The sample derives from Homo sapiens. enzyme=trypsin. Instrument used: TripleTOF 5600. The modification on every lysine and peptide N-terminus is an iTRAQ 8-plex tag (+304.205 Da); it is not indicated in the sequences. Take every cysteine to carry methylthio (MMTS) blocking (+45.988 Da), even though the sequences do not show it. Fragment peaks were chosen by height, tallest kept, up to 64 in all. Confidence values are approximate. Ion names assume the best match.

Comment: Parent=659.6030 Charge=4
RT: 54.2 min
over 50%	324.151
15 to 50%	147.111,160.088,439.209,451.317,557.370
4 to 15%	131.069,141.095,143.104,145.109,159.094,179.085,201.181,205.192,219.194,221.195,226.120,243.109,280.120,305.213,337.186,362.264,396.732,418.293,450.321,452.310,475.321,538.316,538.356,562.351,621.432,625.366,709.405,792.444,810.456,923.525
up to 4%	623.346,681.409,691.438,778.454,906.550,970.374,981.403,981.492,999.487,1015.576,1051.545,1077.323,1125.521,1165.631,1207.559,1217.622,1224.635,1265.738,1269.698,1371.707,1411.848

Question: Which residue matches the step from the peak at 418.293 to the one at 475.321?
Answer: Peak-to-peak difference 57.028; matches glycine (G), residue mass 57.021.

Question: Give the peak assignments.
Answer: 305.213 = whole tag; 418.293 = b1; 451.317 = y1; 475.321 = b2; 538.356 = y2; 562.351 = b3; 709.405 = b4; 792.444 = b5-H2O; 810.456 = b5; 981.492 = y7-H2O; 999.487 = y7; 1165.631 = b8; 1207.559 = y9-NH3

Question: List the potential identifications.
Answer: IGSFTIQNVFPQSDGDSSK
Estimated probability: 99%
Runners-up: n/a

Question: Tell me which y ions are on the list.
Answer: y1, y2 and y7.

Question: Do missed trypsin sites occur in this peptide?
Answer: None were missed.